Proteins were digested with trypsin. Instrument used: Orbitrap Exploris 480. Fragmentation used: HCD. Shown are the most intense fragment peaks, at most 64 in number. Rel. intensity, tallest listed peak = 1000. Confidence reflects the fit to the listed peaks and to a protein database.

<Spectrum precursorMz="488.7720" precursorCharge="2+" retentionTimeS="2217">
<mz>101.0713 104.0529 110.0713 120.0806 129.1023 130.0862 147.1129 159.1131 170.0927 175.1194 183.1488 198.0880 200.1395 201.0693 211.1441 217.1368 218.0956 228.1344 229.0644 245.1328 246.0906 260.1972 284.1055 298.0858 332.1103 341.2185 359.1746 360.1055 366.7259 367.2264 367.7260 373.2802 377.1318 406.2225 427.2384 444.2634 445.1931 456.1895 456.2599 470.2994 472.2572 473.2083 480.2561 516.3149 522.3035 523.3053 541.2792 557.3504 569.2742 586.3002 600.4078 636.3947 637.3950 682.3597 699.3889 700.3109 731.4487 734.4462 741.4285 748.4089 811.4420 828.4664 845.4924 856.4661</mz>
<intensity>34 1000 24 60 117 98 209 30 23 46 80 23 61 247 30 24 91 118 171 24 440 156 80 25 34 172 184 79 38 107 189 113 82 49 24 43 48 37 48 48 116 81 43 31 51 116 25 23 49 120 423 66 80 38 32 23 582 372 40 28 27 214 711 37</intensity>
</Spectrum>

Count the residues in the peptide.
8 residues in total.

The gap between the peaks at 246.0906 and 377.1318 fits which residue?
Observed difference: 131.0412. Matching residue: methionine (M). Residue mass: 131.0405.

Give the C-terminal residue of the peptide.
Lysine, i.e. K.

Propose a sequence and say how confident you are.
MNMLNLLK
Assignment confidence: 99%

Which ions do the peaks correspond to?
M immonium (104.0529), y1-H2O (129.1023), y1-NH3 (130.0862), y1 (147.1129), LN-CO internal (200.1395), ML-CO internal (217.1368), a2 (218.0956), LN internal (228.1344), b2-NH3 (229.0644), ML internal (245.1328), b2 (246.0906), y2 (260.1972), LNL internal (341.2185), NML internal (359.1746), b3-NH3 (360.1055), y3 (373.2802), b3 (377.1318), y4-NH3 (470.2994), MLNL internal (472.2572), precursor-NH3++ (480.2561), y5 (600.4078), b6-NH3 (700.3109), y6 (731.4487), y7-NH3 (828.4664), y7 (845.4924)

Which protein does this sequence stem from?
Nitroreductase (Amuc_2097, B2UPM8), residues 1 to 8.